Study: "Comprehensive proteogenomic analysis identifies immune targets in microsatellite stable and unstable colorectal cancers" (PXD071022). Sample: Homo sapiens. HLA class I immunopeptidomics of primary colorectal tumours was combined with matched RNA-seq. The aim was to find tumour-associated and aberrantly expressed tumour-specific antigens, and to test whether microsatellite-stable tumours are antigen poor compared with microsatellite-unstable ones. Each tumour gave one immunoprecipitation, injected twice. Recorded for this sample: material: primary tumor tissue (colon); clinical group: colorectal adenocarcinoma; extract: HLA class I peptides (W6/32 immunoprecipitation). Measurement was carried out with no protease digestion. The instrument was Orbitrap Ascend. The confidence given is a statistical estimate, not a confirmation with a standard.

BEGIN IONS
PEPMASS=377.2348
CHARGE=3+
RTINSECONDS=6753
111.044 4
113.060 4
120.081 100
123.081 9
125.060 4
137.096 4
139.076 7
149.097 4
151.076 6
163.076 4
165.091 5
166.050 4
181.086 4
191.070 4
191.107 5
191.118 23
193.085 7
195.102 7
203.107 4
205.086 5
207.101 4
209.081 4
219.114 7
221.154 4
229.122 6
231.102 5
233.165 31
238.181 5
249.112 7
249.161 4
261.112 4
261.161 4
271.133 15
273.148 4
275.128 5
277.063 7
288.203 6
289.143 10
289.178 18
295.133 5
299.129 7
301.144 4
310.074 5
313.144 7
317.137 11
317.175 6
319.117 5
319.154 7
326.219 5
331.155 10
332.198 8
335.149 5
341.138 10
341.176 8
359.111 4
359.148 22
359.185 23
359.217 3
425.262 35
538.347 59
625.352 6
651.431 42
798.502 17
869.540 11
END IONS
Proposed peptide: FLAFILHRL
Assignment confidence: 99%
Close rivals: -
Modified residues: none
Molecular formula: C57H88N14O10
Calculated monoisotopic mass: 1128.6808 Da
Precursor mass error: +1.6 ppm
Matched intensity: 51%
Bonds covered: 6 of 8
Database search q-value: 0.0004
Protein: G1/S-specific cyclin-D3 (CCND3, P30281)
Position in protein: 160-168
Taxon: Homo sapiens
Neutral mass: 1128.683 Da
Peak assignments:
m/z 120.081: F immonium
m/z 538.347: y4
m/z 651.431: y5
m/z 425.262: y3
m/z 233.165: a2
m/z 191.118: internal AF-CO
m/z 798.502: y6
m/z 869.540: y7
m/z 332.198: b3
m/z 219.114: internal AF
m/z 288.203: y2
m/z 326.219: y5 2+
m/z 261.161: b2